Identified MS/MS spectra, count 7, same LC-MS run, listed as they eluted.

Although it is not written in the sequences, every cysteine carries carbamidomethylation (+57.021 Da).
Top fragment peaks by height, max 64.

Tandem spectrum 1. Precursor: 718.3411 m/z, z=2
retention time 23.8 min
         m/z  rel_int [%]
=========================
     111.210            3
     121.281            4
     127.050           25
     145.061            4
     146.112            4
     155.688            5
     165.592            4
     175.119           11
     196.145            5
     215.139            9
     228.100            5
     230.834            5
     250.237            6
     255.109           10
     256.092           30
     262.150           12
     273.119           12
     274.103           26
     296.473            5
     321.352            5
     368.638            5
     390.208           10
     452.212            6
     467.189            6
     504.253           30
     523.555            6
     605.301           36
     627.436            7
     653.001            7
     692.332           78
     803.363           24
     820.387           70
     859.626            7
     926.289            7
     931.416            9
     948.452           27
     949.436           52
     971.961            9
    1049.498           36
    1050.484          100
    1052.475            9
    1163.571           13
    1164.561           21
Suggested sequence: GSQITQ(deam)QSTNQSR
Match probability: 95%
Taxon: Homo sapiens
Peak assignments: 1050.484 (y9), 692.332 (y6), 820.387 (y7), 949.436 (y8), 605.301 (y5), 256.092 (b3-NH3), 504.253 (y4), 127.050 (b2-H2O), 803.363 (y7-NH3), 1163.571 (y10), 273.119 (b3), 262.150 (y2), 175.119 (y1), 255.109 (b3-H2O), 390.208 (y3), 931.416 (y8-H2O), 215.139 (IT internal), 145.061 (b2)

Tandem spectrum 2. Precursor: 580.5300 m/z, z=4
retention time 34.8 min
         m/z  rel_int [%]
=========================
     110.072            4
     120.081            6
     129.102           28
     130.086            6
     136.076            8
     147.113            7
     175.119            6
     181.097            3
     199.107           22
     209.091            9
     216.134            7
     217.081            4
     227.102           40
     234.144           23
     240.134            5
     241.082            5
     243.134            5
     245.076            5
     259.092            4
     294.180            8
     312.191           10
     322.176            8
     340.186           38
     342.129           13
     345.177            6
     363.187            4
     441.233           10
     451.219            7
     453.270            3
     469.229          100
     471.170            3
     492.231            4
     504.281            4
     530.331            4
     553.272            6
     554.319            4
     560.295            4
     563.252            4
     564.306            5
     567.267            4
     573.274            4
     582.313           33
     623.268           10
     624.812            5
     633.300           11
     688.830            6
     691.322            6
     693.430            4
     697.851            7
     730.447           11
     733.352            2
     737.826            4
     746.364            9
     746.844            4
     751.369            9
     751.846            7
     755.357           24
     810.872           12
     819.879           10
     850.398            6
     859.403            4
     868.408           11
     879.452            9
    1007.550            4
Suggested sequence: (ac)-EGLELPEDEEEKKKMEESK
Match probability: 99%
Peak assignments: 469.229 (ELPE internal), 340.186 (ELP internal), 129.102 (y1-H2O), 755.357 (y12²⁺), 234.144 (y2), 342.129 (PED internal), 810.872 (y13-H2O²⁺), 868.408 (y14²⁺), 819.879 (y13²⁺), 623.268 (y5), 751.369 (y6), 879.452 (y7), 322.176 (ELP-H2O internal), 147.113 (y1), 216.134 (y2-H2O), 697.851 (y11²⁺), 688.830 (y11-H2O²⁺), 130.086 (y1-NH3), 345.177 (y3-H2O), 624.812 (y10-NH3²⁺), 746.844 (y12-NH3²⁺), 560.295 (y9-NH3²⁺), 492.231 (y4), 859.403 (y14-H2O²⁺), 504.281 (y8²⁺), 1007.550 (y8), 363.187 (y3), 453.270 (LELP internal), 471.170 (PEDE internal), 733.352 (y6-H2O)

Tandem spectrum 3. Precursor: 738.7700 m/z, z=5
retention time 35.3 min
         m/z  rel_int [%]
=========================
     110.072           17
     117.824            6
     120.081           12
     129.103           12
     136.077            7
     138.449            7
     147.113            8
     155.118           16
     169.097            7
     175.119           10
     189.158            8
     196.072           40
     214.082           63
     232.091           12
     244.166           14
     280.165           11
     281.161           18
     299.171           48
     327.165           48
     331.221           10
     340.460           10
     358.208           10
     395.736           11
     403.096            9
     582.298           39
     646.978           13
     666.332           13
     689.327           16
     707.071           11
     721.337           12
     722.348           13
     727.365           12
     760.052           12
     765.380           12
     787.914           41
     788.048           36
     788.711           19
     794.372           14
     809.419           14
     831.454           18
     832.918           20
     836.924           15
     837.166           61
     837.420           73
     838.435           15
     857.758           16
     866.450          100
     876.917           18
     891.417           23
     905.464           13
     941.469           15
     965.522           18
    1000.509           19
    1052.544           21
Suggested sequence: GSSIPSSSFHTSVHHQSIHTPASGPLSVGNISHNPK at M+1
Match probability: 90%
Taxon: Homo sapiens
Peak assignments: 866.450 (y8), 214.082 (b3-H2O), 327.165 (b4-H2O), 787.914 (y16²⁺), 582.298 (y5), 1052.544 (y10), 965.522 (y9), 110.072 (immonium H), 838.435 (y17²⁺), 244.166 (y2), 809.419 (y7), 129.103 (y1-H2O), 760.052 (y22³⁺), 120.081 (immonium F), 232.091 (b3), 358.208 (y3), 147.113 (y1)

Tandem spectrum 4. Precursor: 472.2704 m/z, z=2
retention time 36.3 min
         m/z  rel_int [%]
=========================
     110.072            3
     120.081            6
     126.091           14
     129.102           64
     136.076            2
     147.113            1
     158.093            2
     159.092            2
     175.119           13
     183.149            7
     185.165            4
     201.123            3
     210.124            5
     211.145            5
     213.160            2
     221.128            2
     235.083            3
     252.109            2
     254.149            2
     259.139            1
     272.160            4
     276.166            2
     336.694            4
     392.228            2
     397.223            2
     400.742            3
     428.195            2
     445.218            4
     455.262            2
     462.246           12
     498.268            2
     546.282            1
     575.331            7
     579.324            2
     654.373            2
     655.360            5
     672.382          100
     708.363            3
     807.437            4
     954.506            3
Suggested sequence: (ac)-TKPIWTR
Match probability: 99%
Peak assignments: 672.382 (y5), 175.119 (y1), 462.246 (y3), 183.149 (PI-CO internal), 575.331 (y4), 655.360 (y5-NH3), 211.145 (PI internal), 272.160 (b2), 336.694 (y5²⁺), 445.218 (y3-NH3), 400.742 (y6²⁺), 654.373 (y5-H2O), 498.268 (PIWT internal), 254.149 (b2-H2O), 276.166 (y2), 397.223 (PIW internal), 159.092 (immonium W), 158.093 (y1-NH3), 392.228 (y6-NH3²⁺), 259.139 (y2-NH3)

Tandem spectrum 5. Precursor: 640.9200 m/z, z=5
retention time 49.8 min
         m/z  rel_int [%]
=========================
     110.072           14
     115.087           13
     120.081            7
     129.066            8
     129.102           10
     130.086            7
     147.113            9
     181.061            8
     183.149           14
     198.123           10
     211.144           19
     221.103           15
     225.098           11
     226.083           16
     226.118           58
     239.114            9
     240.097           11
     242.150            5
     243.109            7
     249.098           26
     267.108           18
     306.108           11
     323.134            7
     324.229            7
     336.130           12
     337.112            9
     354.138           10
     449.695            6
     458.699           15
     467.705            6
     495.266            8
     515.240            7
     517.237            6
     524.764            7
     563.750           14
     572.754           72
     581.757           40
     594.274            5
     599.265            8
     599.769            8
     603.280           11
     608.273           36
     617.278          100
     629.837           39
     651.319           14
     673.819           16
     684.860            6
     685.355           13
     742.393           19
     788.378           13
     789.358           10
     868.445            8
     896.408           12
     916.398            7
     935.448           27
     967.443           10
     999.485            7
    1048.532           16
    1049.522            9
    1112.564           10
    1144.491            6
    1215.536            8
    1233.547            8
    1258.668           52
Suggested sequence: EHSSLGHADLDALQQNPQPLIFHMEMLK at M+1
Match probability: 90%
Taxon: Homo sapiens
Peak assignments: 617.278 (b12²⁺), 572.754 (b11-H2O²⁺), 226.118 (PQ internal), 1258.668 (y10), 581.757 (b11²⁺), 629.837 (y10²⁺), 608.273 (b12-H2O²⁺), 935.448 (y7), 249.098 (b2-H2O), 211.144 (PL internal), 742.393 (y12²⁺), 267.108 (b2), 1048.532 (y8), 673.819 (b13²⁺), 458.699 (b9-H2O²⁺), 183.149 (PL-CO internal), 110.072 (immonium H), 651.319 (y5), 685.355 (y11-NH3²⁺), 788.378 (y6), 336.130 (b3-H2O), 225.098 (HS internal), 354.138 (b3), 129.102 (y1-H2O), 198.123 (PQ-CO internal), 239.114 (a2), 147.113 (y1), 495.266 (y12³⁺), 1215.536 (b12-H2O), 1233.547 (b12), 130.086 (y1-NH3), 515.240 (b10-H2O²⁺), 120.081 (immonium F), 324.229 (PLI internal), 916.398 (b9-H2O), 243.109 (QN internal), 524.764 (y8²⁺), 684.860 (y11-H2O²⁺), 1144.491 (b11-H2O), 467.705 (b9²⁺), 242.150 (LQ internal)

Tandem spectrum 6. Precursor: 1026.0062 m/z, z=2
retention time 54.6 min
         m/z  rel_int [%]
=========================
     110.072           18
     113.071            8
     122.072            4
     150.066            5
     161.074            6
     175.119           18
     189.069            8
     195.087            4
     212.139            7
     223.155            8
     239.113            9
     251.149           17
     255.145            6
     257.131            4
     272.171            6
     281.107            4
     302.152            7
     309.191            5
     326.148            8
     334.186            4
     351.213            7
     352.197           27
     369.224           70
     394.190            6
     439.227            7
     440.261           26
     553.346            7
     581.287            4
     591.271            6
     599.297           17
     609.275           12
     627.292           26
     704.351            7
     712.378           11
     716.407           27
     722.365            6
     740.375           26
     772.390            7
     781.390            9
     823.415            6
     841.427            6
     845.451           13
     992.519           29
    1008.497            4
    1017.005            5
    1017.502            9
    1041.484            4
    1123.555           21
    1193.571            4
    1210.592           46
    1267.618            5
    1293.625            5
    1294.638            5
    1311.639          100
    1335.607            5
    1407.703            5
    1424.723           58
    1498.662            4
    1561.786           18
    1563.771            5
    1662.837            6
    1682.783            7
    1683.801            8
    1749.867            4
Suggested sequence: GMLSTHLTSMFEYLAPPR
Match probability: 99%
Taxon: Homo sapiens
Peak assignments: 1311.639 (y11), 369.224 (y3), 1424.723 (y12), 1210.592 (y10), 992.519 (y8), 352.197 (y3-NH3), 716.407 (y6), 440.261 (y4), 740.375 (b7), 627.292 (b6), 1123.555 (y9), 110.072 (immonium H), 1561.786 (y13), 175.119 (y1), 599.297 (a6), 251.149 (HL internal), 845.451 (y7), 609.275 (b6-H2O), 712.378 (a7), 781.390 (y13²⁺), 239.113 (TH internal), 1017.502 (prec-NH3²⁺), 1683.801 (b15 13C), 326.148 (STH internal), 223.155 (HL-CO internal), 189.069 (b2), 439.227 (LSTH internal), 772.390 (y13-H2O²⁺), 351.213 (y3-H2O), 553.346 (y5), 302.152 (b3), 1682.783 (b15), 704.351 (y12-NH3²⁺), 841.427 (b8), 722.365 (b7-H2O), 823.415 (b8-H2O), 1662.837 (y14), 255.145 (y2-NH3), 161.074 (a2), 272.171 (y2), 1335.607 (b12), 1294.638 (y11-H2O 13C), 1293.625 (y11-H2O), 1407.703 (y12-NH3), 1017.005 (prec-H2O²⁺), 1193.571 (y10-NH3), 1041.484 (b10-H2O), 1749.867 (y15), 1498.662 (b13)

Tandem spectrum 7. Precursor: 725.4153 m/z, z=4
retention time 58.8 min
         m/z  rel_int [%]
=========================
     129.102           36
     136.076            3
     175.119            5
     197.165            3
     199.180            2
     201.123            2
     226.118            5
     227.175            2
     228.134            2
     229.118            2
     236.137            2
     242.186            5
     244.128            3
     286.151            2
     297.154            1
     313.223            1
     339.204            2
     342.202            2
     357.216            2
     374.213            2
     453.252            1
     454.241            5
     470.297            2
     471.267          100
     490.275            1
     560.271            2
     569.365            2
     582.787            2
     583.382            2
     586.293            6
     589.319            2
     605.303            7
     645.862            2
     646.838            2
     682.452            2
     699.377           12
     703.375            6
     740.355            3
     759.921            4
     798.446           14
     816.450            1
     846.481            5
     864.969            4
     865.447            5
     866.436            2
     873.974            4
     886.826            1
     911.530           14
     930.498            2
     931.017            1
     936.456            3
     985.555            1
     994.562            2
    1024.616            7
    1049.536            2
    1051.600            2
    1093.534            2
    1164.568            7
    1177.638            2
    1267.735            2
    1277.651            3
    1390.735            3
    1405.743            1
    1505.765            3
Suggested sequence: LKAYVRDPYALDLIDKLLVLDPAQR
Match probability: 99%
Taxon: Homo sapiens
Peak assignments: 471.267 (y4), 911.530 (y8), 798.446 (y7), 699.377 (y6), 1024.616 (y9), 703.375 (b12²⁺), 586.293 (y5), 242.186 (b2), 175.119 (y1), 846.481 (b7), 454.241 (y4-NH3), 864.969 (b15-H2O²⁺), 873.974 (b15²⁺), 759.921 (b13²⁺), 244.128 (DK internal), 136.076 (immonium Y), 470.297 (LIDK internal), 229.118 (LD internal), 199.180 (LI-CO internal), 342.202 (LDL internal), 227.175 (LI internal), 560.271 (PYALD internal), 589.319 (b10²⁺), 201.123 (LD-CO internal), 1177.638 (b10), 357.216 (IDK internal), 994.562 (b17²⁺), 1267.735 (y11), 286.151 (y2-NH3), 374.213 (y3), 645.862 (b11²⁺), 236.137 (y4²⁺), 297.154 (PAQ internal), 453.252 (y4-H2O), 490.275 (AYVR internal), 1405.743 (b12), 985.555 (b17-H2O²⁺), 313.223 (b3)

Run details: The sample originates from Homo sapiens. Proteins were digested with trypsin. Peptide fragmentation: HCD.